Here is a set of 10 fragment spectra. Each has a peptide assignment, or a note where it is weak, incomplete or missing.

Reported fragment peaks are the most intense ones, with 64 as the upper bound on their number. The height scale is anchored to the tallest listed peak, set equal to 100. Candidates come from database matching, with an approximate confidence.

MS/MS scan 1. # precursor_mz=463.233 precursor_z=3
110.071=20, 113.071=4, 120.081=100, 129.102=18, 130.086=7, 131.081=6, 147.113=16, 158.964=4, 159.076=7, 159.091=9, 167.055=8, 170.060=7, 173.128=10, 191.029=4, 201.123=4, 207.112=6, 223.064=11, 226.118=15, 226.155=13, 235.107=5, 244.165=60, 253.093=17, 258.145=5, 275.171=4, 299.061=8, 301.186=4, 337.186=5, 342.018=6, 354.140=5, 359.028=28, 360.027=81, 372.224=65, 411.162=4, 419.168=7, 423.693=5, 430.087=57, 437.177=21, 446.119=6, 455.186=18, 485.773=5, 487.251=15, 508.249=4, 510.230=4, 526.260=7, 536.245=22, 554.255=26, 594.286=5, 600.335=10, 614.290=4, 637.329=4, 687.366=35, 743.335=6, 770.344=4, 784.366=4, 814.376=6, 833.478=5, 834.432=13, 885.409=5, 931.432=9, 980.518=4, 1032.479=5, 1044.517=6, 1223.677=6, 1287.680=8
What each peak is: 147.113 -> y1+, 275.171 -> y2+, 372.224 -> y3+, 487.251 -> y4+, 600.335 -> y5+, 687.366 -> y6+, 834.432 -> y7+, 253.093 -> b2+, 354.140 -> b3+, 455.186 -> b4+, 554.255 -> b5+, 129.102 -> y1-H2O+, 130.086 -> y1-NH3+, 258.145 -> y2-NH3+, 437.177 -> b4-H2O+, 536.245 -> b5-H2O+, 770.344 -> b7-H2O+, 526.260 -> a5+, 173.128 -> internal TV-CO, 201.123 -> internal TV, 207.112 -> internal FS-CO, 226.118 -> internal PQ, 235.107 -> internal FS, 110.071 -> Imm-H, 120.081 -> Imm-F
Call: HDTTVFSIDPQK [almost certain]
Bonds covered: 10 of 11 | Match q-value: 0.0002 | Source protein: ABC efflux transporter, FtsX-domain permease protein (NVIE_028560, A0A060HPR4)

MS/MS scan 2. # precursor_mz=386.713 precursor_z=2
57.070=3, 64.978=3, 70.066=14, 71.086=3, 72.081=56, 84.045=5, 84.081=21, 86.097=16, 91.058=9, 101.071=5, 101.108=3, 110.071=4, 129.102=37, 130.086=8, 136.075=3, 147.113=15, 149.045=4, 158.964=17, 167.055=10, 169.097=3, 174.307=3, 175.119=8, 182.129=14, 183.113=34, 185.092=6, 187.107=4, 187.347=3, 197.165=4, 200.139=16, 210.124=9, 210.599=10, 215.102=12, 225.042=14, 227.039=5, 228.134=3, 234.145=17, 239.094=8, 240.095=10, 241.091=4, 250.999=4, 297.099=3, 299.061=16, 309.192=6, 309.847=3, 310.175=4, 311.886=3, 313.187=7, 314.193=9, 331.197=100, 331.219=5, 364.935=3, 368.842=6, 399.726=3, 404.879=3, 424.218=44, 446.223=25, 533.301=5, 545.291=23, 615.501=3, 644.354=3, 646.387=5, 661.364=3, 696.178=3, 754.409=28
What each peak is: 147.113 -> y1+, 234.145 -> y2+, 331.197 -> y3+, 446.223 -> y4+, 545.291 -> y5+, 644.354 -> y6+, 228.134 -> b2+, 129.102 -> y1-H2O+, 130.086 -> y1-NH3+, 313.187 -> y3-H2O+, 215.102 -> y4-NH3++, 210.124 -> b2-H2O+, 309.192 -> b3-H2O+, 310.175 -> b3-NH3+, 424.218 -> b4-H2O+, 101.071 -> a1+, 200.139 -> a2+, 185.092 -> internal PS, 70.066 -> Imm-P, 72.081 -> Imm-V, 84.045 -> Imm-Q-NH3, 84.081 -> Imm-K-NH3, 101.108 -> Imm-K
Call: QVVDPSK [almost certain]
Bonds covered: 6 of 6 | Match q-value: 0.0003 | Source protein: Uncharacterized protein (NVIE_016740, A0A060HS03)

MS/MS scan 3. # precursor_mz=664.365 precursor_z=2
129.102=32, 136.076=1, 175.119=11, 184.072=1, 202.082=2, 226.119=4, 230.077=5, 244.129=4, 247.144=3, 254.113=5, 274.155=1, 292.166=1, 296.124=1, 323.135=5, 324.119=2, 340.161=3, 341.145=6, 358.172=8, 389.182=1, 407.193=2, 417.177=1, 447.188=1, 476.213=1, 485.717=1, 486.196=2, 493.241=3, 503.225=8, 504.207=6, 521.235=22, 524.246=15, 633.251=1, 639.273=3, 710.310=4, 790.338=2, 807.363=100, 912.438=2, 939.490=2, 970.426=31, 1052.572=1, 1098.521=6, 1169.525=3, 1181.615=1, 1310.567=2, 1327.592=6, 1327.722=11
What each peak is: 939.490 -> b9+, 1052.572 -> b10+, 1181.615 -> b11+, 129.102 -> y1-H2O+, 1327.722 -> parent+
Call: VARPGIEESIEK [highly likely]
Bonds covered: 3 of 11 | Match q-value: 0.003 | Source protein: ABC-1 domain-containing protein (NVIE_027970, A0A060HKN0)

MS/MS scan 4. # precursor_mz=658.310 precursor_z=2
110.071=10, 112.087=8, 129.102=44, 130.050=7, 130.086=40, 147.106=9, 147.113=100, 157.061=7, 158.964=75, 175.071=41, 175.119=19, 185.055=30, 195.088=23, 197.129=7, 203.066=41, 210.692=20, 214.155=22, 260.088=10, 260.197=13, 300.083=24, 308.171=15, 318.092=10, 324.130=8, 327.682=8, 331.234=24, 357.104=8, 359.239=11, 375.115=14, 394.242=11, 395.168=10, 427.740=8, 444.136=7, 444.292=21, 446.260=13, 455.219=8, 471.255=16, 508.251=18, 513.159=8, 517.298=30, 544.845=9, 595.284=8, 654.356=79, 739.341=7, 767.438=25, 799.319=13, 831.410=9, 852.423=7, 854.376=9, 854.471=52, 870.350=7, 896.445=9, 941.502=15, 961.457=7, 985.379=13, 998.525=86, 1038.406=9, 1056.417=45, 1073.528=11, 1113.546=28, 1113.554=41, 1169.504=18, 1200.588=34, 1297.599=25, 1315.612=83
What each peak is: 147.113 -> y1+, 260.197 -> y2+, 331.234 -> y3+, 446.260 -> y4+, 517.298 -> y5+, 654.356 -> y6+, 327.682 -> y6++, 767.438 -> y7+, 854.471 -> y8+, 427.740 -> y8++, 941.502 -> y9+, 471.255 -> y9++, 998.525 -> y10+, 1113.554 -> y11+, 1200.588 -> y12+, 203.066 -> b2+, 318.092 -> b3+, 375.115 -> b4+, 799.319 -> b8+, 870.350 -> b9+, 985.379 -> b10+, 1056.417 -> b11+, 1169.504 -> b12+, 129.102 -> y1-H2O+, 130.086 -> y1-NH3+, 185.055 -> b2-H2O+, 300.083 -> b3-H2O+, 357.104 -> b4-H2O+, 444.136 -> b5-H2O+, 1038.406 -> b11-H2O+, 175.071 -> a2+, 1315.612 -> parent+, 260.088 -> internal SDG, 324.130 -> internal HAD, 395.168 -> internal HADA, 110.071 -> Imm-H
Call: DSDGSSLHADAIK [almost certain]
Bonds covered: 12 of 12 | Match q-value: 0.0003 | Source protein: Putative beta-lactamase domain protein (NVIE_022830, A0A060HIZ0)

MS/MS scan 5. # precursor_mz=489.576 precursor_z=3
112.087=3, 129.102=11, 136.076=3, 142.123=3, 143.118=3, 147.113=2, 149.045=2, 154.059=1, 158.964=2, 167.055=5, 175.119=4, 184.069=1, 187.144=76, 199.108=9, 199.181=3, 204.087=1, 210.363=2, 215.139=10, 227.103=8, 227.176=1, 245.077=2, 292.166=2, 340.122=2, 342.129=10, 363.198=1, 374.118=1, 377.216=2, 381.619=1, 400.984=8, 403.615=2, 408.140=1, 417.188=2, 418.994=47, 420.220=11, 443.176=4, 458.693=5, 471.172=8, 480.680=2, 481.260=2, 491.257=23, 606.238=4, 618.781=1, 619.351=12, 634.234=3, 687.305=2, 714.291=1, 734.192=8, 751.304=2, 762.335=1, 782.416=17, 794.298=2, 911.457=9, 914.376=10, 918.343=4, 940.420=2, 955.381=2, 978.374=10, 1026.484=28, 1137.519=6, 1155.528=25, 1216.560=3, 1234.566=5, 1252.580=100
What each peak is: 175.119 -> y1+, 363.198 -> y3+, 420.220 -> y4+, 491.257 -> y5+, 619.351 -> y6+, 782.416 -> y7+, 911.457 -> y8+, 1026.484 -> y9+, 1155.528 -> y10+, 1252.580 -> y11+, 215.139 -> b2+, 1137.519 -> y10-H2O+, 1234.566 -> y11-H2O+, 187.144 -> a2+, 199.108 -> internal PE-CO, 227.103 -> internal PE, 245.077 -> internal ED, 292.166 -> internal YK, 342.129 -> internal PED, 374.118 -> internal EDE, 408.140 -> internal DEY, 471.172 -> internal PEDE, 634.234 -> internal PEDEY, 762.335 -> internal PEDEYK, 112.087 -> Imm-R-NH3, 136.076 -> Imm-Y
Call: TIPEDEYKAGTSR [almost certain]
Bonds covered: 10 of 12 | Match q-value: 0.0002 | Source protein: ABC uptake transporter, substrate-binding protein (NVIE_024150, A0A060HND3)

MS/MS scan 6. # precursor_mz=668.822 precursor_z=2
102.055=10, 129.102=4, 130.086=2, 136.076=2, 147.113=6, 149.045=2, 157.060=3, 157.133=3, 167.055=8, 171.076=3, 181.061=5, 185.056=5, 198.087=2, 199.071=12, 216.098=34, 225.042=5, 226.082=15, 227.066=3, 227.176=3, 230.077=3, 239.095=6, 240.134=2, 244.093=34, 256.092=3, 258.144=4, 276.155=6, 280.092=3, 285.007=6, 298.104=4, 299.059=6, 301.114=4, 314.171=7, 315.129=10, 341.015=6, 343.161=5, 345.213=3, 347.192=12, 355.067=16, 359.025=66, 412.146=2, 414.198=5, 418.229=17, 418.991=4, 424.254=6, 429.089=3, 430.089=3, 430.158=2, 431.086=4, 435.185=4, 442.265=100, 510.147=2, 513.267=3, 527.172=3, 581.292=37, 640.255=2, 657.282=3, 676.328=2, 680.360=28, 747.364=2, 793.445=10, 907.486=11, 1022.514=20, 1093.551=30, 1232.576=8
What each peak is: 147.113 -> y1+, 276.155 -> y2+, 347.192 -> y3+, 418.229 -> y4+, 581.292 -> y5+, 680.360 -> y6+, 793.445 -> y7+, 907.486 -> y8+, 1022.514 -> y9+, 1093.551 -> y10+, 244.093 -> b2+, 315.129 -> b3+, 430.158 -> b4+, 657.282 -> b6+, 129.102 -> y1-H2O+, 130.086 -> y1-NH3+, 258.144 -> y2-H2O+, 226.082 -> b2-H2O+, 227.066 -> b2-NH3+, 298.104 -> b3-NH3+, 412.146 -> b4-H2O+, 527.172 -> b5-NH3+, 640.255 -> b6-NH3+, 216.098 -> a2+, 230.077 -> internal DN, 301.114 -> internal ADN, 343.161 -> internal DNL, 414.198 -> internal ADNL, 435.185 -> internal YAAE, 102.055 -> Imm-E, 136.076 -> Imm-Y
Call: NEADNLVYAAEK [almost certain]
Bonds covered: 10 of 11 | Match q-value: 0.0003 | Source protein: Chaperone protein DnaK (dnaK, A0A060HMF2)

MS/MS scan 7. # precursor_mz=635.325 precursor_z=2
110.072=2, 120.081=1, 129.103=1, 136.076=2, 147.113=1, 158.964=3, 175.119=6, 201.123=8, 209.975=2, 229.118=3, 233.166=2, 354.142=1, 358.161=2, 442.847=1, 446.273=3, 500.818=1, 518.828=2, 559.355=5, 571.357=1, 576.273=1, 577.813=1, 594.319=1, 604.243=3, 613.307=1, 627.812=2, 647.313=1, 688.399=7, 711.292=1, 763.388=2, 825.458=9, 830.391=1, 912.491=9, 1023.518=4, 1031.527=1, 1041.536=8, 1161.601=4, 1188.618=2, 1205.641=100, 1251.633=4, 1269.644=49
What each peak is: 175.119 -> y1+, 446.273 -> y4+, 559.355 -> y5+, 688.399 -> y6+, 825.458 -> y7+, 912.491 -> y8+, 1041.536 -> y9+, 577.813 -> y10++, 229.118 -> b2+, 358.161 -> b3+, 711.292 -> b6+, 1023.518 -> y9-H2O+, 201.123 -> a2+, 1269.644 -> parent+, 354.142 -> internal ESH, 110.072 -> Imm-H
Call: DIESHEISAIR [almost certain]
Bonds covered: 8 of 10 | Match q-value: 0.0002 | Source protein: ABC uptake transporter, ATP-binding protein (NVIE_024160, A0A060HT69)

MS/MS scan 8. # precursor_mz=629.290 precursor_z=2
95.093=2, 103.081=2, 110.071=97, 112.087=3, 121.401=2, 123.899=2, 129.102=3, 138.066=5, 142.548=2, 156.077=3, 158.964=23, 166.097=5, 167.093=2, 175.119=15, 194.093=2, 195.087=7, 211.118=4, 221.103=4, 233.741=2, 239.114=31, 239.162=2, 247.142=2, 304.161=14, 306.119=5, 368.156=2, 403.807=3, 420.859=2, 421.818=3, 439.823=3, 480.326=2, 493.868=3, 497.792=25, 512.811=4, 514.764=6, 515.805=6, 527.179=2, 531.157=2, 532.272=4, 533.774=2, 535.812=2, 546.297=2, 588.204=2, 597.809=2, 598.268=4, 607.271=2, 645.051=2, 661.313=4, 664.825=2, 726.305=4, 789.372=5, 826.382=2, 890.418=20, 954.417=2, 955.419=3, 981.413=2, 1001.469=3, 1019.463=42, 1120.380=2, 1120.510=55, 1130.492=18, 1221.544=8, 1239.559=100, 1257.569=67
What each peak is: 175.119 -> y1+, 304.161 -> y2+, 532.272 -> y4+, 661.313 -> y5+, 789.372 -> y6+, 890.418 -> y7+, 1019.463 -> y8+, 1120.510 -> y9+, 239.114 -> b2+, 368.156 -> b3+, 726.305 -> b6+, 954.417 -> b8+, 221.103 -> b2-H2O+, 211.118 -> a2+, 1257.569 -> parent+, 110.071 -> Imm-H, 112.087 -> Imm-R-NH3, 955.419 -> b8+ isotope
Call: HTETQEVEER [almost certain]
Bonds covered: 8 of 9 | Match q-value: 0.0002 | Source protein: Uncharacterized protein (NVIE_004960, A0A060HM89)

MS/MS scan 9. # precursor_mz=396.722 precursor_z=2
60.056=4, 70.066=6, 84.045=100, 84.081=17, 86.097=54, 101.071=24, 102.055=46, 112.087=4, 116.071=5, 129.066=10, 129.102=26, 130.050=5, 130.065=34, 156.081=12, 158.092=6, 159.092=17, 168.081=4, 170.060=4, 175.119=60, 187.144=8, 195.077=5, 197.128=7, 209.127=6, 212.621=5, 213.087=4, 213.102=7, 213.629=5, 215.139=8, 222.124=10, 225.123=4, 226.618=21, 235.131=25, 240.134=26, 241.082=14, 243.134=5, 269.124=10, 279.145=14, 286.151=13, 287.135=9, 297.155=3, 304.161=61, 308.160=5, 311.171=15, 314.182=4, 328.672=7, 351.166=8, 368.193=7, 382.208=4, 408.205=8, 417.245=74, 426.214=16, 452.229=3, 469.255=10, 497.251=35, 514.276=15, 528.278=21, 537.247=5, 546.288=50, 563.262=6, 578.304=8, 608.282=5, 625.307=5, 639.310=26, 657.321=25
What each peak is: 175.119 -> y1+, 578.304 -> y5+, 215.139 -> b2+, 158.092 -> y1-NH3+, 197.128 -> b2-H2O+, 187.144 -> a2+, 86.097 -> Imm-L/I, 112.087 -> Imm-R-NH3
Call: TLFNAAR [more likely than not]

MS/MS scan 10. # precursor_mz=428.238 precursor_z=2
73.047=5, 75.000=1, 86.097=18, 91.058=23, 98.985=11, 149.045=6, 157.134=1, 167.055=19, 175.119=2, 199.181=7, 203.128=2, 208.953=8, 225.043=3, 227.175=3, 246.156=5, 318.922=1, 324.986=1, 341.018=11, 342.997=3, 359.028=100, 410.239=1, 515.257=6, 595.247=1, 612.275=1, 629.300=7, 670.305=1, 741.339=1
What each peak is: 175.119 -> y1+, 246.156 -> y2+, 515.257 -> y5+, 629.300 -> y6+, 227.175 -> b2+, 612.275 -> y6-NH3+, 199.181 -> a2+, 86.097 -> Imm-L/I
Call: IINPGDAR [almost certain]
Bonds covered: 4 of 7 | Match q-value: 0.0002 | Source protein: Uncharacterized protein (NVIE_028900, A0A060HUR1)

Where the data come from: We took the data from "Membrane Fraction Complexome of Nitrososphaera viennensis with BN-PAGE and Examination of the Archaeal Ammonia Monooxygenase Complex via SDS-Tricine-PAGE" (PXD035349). The analysed material came from Nitrososphaera viennensis EN76. The digest was prepared with trypsin. Data acquired on Q Exactive HF. Fragment peaks have been charge-reduced to 1+ wherever their charge could be determined.